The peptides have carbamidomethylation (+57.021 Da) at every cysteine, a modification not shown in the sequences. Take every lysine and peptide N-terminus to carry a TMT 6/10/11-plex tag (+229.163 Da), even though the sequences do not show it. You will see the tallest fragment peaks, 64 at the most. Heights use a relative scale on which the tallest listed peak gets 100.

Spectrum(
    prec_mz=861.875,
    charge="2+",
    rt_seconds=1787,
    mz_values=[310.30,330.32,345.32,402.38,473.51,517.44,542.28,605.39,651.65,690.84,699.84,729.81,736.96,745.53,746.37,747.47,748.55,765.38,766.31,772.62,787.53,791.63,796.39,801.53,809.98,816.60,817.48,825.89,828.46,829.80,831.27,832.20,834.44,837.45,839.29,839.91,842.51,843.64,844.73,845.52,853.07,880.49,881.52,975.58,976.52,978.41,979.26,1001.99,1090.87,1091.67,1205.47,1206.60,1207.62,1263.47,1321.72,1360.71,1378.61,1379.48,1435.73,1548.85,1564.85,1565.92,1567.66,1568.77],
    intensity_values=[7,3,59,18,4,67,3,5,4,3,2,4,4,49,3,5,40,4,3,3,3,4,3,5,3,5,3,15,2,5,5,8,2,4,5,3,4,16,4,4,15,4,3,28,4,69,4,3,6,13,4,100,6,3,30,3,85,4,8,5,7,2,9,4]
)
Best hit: GDACDDDIDGDGIR
Posterior probability: 99%
Mods: only the fixed ones; Formula: C64[13C]4H108N19[15N]O30S; Calculated mass: 1721.7365 Da; Intensity explained: 79%; Source protein: Cartilage oligomeric matrix protein (Comp, A2VCQ0); Measured neutral mass: 1721.735 Da; Stretches of unproven order: G1-D2, C4-D5, G10-D11
Peak assignments: 1206.60 = b(9), 1378.61 = b(11), 978.41 = b(7), 517.44 = y(5), 345.32 = y(3), 745.53 = y(7), 748.55 = b(5), 1321.72 = y(12), 975.58 = y(9), 402.38 = b(2), 843.64 = y(8)-NH3, 853.07 = prec-H2O^2, 1091.67 = b(8), 1435.73 = b(12), 1207.62 = b(9)+i, 1548.85 = b(13), 605.39 = a(4), 979.26 = b(7)+i, 1379.48 = b(11)+i, 844.73 = y(8)-NH3+i, 976.52 = y(9)+i, 842.51 = y(8)-H2O, 473.51 = b(3), 746.37 = y(7)+i, 1360.71 = b(11)-H2O

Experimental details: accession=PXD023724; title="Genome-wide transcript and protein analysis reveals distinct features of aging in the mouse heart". The origin of the sample is Mus musculus. Cross-sectional aging study of hearts from genetically diverse Diversity Outbred mice at 6, 12 and 18 months of age, combining transcriptome and TMT proteome data to find age-related changes and genetic loci modulating them. Ten mice of mixed age and sex were labelled per TMT 10-plex batch, and each batch was fractionated. Conditions of this sample: strain: Diversity Outbred; material: heart; mixed in run: 10 mice of ages 6, 12 and 18 months, both sexes. The protein sample was treated with trypsin for digestion. Fragmentation: CID; instrument: Orbitrap Fusion. Fragment m/z values are accurate only to about 0.5.